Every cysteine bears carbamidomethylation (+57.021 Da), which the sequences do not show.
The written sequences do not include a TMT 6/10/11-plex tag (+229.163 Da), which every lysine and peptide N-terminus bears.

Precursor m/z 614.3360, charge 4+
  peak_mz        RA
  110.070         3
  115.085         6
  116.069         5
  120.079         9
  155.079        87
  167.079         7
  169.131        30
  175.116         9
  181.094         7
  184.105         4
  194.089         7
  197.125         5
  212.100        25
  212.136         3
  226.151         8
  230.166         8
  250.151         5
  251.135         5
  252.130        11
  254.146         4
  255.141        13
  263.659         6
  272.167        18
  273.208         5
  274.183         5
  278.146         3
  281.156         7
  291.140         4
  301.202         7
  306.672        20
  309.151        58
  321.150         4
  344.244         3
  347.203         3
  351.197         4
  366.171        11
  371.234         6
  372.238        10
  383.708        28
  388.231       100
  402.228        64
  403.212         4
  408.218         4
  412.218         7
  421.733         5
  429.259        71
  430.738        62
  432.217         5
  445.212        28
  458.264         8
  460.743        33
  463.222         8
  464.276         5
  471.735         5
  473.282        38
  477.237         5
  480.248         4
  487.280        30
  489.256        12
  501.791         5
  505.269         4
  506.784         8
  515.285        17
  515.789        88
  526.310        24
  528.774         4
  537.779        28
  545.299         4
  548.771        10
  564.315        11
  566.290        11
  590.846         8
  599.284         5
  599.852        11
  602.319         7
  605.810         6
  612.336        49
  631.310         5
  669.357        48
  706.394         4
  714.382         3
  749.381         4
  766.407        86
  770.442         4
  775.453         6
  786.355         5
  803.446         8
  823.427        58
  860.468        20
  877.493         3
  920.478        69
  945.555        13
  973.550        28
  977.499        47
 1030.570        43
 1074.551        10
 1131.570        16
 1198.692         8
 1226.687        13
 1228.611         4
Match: AAGPPT[Dehydrated]PGLGPVPGPGPGPGPGSVPR
Certainty: probable
Precursor error: -9.5 ppm | Cleavages seen: 23 of 25 | From protein: Protein bassoon (Bsn, O88737) | Location: 50-75 | Protein's organism: Mus musculus | Neutral mass: 2453.315 Da | Residues the ladder does not order: P5-T6, P11-V12
Ion assignments:
internal GP 155.079
internal PV-CO 169.131
y1 175.116
internal PT[Dehydrated] 181.094
internal PV 197.125
internal GPG 212.100
tag ion 230.166
internal GPP 252.130
internal GPV 254.146
y2-NH3 255.141
y2 272.167
a1 273.208
internal PPT[Dehydrated] 278.146
b1 301.202
y6²⁺ 306.672
internal PGPG 309.151
a2 344.244
internal T[Dehydrated]PGL 351.197
y3 371.234
b2 372.238
y8²⁺ 383.708
y9-H2O²⁺ 403.212
y9²⁺ 412.218
b3 429.259
internal PPT[Dehydrated]PG 432.217
y4 458.264
y10²⁺ 460.743
internal PGPGPG 463.222
y11-H2O²⁺ 480.248
y11²⁺ 489.256
internal PT[Dehydrated]PGLG 505.269
y5 515.285
b4 526.310
y12-H2O²⁺ 528.774
y12²⁺ 537.779
internal PPT[Dehydrated]PGL 545.299
y13²⁺ 566.290
y14-H2O²⁺ 605.810
y6 612.336
y7 669.357
b6 706.394
y8-NH3 749.381
y8 766.407
a7 775.453
b7 803.446
y9 823.427
b8 860.468
y10 920.478
a9 945.555
b9 973.550
y11 977.499
b10 1030.570
y12 1074.551
y13 1131.570
a12 1198.692
b12 1226.687

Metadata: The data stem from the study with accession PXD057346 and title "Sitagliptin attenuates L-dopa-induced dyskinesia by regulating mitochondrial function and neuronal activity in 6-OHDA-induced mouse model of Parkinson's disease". The biological material was derived from Mus musculus. Sample conditions: run type: fraction series; material: striatum; mixed conditions: vehicle + L-dopa and sitagliptin + L-dopa; fraction: fraction 03. The proteins were cleaved with trypsin. Acquisition: HCD on Orbitrap Exploris 240.